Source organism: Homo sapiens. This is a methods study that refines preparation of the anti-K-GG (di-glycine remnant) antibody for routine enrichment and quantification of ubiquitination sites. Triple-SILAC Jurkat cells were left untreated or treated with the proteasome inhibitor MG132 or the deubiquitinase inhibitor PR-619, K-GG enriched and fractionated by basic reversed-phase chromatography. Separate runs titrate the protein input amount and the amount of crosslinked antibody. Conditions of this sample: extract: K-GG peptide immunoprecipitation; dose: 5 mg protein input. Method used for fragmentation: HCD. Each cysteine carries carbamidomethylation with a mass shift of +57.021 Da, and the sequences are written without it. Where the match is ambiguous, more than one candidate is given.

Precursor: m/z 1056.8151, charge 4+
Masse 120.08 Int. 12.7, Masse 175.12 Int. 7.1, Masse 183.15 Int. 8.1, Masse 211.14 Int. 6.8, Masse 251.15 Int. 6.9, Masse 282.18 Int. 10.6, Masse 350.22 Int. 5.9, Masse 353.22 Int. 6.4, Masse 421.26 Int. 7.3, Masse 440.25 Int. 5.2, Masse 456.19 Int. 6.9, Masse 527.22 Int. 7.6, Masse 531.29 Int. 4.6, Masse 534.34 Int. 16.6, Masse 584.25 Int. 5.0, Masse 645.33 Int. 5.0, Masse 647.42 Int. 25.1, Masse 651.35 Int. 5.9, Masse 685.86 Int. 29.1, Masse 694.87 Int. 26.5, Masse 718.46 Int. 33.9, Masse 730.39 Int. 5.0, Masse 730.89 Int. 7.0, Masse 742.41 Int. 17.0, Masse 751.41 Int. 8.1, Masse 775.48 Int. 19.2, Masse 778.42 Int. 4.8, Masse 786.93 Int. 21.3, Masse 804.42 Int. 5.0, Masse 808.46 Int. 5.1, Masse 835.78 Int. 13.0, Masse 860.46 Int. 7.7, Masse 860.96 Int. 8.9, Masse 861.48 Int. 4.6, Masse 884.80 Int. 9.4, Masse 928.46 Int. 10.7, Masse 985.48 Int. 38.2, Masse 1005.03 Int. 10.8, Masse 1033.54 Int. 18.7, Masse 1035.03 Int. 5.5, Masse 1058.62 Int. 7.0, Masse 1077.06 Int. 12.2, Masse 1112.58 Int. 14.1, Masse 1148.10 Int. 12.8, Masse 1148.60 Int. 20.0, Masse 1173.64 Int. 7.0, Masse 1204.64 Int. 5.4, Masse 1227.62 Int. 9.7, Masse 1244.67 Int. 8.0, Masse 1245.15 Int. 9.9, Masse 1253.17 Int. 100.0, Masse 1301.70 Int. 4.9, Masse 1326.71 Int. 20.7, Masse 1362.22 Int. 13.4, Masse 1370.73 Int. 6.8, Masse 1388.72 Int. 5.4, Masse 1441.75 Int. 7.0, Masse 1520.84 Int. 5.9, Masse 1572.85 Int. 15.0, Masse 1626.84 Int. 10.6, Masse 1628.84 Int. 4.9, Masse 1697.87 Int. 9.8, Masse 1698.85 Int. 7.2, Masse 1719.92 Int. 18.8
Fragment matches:
- y14, 1626.84
- y15, 1697.87
- y18++, 1005.03
- y19++, 1033.54
- y20++, 1077.06
- y21++, 1112.58
- y22++, 1148.10
- y23++, 1204.64
- y24++, 1253.17
- y24+++, 835.78
- y25++, 1326.71
- y25+++, 884.80
- y26++, 1362.22
- b2, 251.15
- b3, 350.22
- b4, 421.26
- b5, 534.34
- b6, 647.42
- b7, 718.46
- b8, 775.48
- b10, 1058.62
- b11, 1173.64
- b12, 1301.70
- b12++, 651.35
- b13, 1388.72
- b13++, 694.87
- b14++, 751.41
- b15, 1572.85
- b15++, 786.93
- b16, 1719.92
- b16++, 860.46
- y7-NH3, 928.46
- y24-NH3++, 1244.67
- b13-H2O, 1370.73
- b13-H2O++, 685.86
- b14-H2O++, 742.41
- b15-NH3++, 778.42
- b23-NH3++, 1148.60
- int PL-CO, 183.15
- int PL, 211.14
- int PLA, 282.18
- int PLAA, 353.22
- int PLAAS, 440.25
- int GPWD, 456.19
- int PWDQ, 527.22
- immonium F, 120.08
- b16++ isotope, 860.96
Candidate peptides:
* HLVALLAGPWDQSLAFPLAASGPTLAGQTLKGPWNN[Deamidated]LERL [0.40]
* HLVALLAGPWDQSLAFPLAASGPTLAGQTLKGPWN[Deamidated]NLERL [0.30]
* HLVALLAGPWDQSLAFPLAASGPTLAGQ[Deamidated]TLKGPWNNLERL [0.20]
These differ only in where the modification sits.
From protein: Protein mono-ADP-ribosyltransferase PARP10 (PARP10, Q53GL7)
Residues: 784-823
Protein's organism: Homo sapiens
Neutral mass: 4223.231 Da